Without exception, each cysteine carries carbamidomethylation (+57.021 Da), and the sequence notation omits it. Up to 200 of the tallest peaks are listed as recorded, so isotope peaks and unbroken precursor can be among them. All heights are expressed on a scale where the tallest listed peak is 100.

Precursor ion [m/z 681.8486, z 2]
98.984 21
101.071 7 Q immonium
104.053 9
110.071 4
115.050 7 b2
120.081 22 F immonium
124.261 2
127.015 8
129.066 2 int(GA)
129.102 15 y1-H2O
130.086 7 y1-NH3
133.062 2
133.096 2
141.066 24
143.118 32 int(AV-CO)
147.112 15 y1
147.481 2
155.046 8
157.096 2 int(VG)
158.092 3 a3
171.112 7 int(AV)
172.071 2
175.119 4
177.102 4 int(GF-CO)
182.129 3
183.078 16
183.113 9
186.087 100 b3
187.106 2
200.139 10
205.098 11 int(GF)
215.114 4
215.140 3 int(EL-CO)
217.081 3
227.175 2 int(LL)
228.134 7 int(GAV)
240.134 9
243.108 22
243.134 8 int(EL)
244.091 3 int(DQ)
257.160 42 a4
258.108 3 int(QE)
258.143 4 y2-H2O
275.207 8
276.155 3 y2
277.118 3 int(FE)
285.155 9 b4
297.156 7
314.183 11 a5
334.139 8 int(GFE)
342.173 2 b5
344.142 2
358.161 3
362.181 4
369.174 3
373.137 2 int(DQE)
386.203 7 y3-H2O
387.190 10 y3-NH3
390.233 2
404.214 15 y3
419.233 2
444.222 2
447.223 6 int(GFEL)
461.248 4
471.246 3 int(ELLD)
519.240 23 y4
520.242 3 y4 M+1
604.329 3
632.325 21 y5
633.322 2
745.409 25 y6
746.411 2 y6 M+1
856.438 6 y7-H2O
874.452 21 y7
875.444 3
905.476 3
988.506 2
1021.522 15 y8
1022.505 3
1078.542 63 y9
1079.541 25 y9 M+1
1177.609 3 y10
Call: GGAVGFELLDQEK [99%]
Modified residues: none
Formula: C60H95N15O21
Calculated mass: 1361.6827 Da
Intensity explained: 73%
Cleavages seen: 11 of 12
Source protein: Flagellar M-ring protein (fliF, P25798)
Protein positions: 105-117
Taxon: Escherichia coli
Precursor neutral mass: 1361.683 Da
Residues the ladder does not order: none

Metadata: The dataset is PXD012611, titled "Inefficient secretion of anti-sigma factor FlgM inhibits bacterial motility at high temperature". Source organism: Escherichia coli. Sample details: run type: fraction series; material: cells; pool: peptides of all growth temperatures (37°C and 42°C); extract: high pH reversed-phase peptide fraction. The digestion used trypsin. Run on Q Exactive.